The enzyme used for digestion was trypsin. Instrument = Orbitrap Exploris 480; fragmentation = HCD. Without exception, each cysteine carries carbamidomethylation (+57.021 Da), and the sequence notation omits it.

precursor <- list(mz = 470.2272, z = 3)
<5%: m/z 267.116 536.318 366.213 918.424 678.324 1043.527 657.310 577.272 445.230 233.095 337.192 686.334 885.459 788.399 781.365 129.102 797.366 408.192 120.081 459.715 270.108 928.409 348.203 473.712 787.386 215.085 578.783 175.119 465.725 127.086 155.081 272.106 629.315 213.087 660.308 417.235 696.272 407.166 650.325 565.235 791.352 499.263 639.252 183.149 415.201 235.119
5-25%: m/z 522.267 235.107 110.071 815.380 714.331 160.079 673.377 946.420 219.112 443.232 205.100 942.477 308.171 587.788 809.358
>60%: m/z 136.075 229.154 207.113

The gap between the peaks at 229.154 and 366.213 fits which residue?
Between the peaks lies a gap of 137.059, matching histidine (H), for which the residue mass is 137.059.

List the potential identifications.
AYMTGPDHGIHPL
Assignment confidence: firm, 99%
Also possible: -

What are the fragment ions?
110.071  imm(H)
127.086  int GP-CO
136.075  imm(Y)
155.081  int GP
205.100  int MT-CO
207.113  a2
213.087  int PD
215.085  int MT-H2O
229.154  y2
233.095  int MT
235.107  b2
235.119  int HP
270.108  int GPD
308.171  int HGI
337.192  y6^2
348.203  y3-H2O
366.213  y3
407.166  int GPDH
443.232  y8^2
445.230  int HGIH
522.267  y10^2
536.318  y5
578.783  y11-H2O^2
587.788  y11^2
657.310  int PDHGIH
660.308  y12-H2O^2
673.377  y6
788.399  y7
885.459  y8
942.477  y9
1043.527  y10

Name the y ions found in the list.
y2, y3, y5, y6, y7, y8, y9, y10 and y11.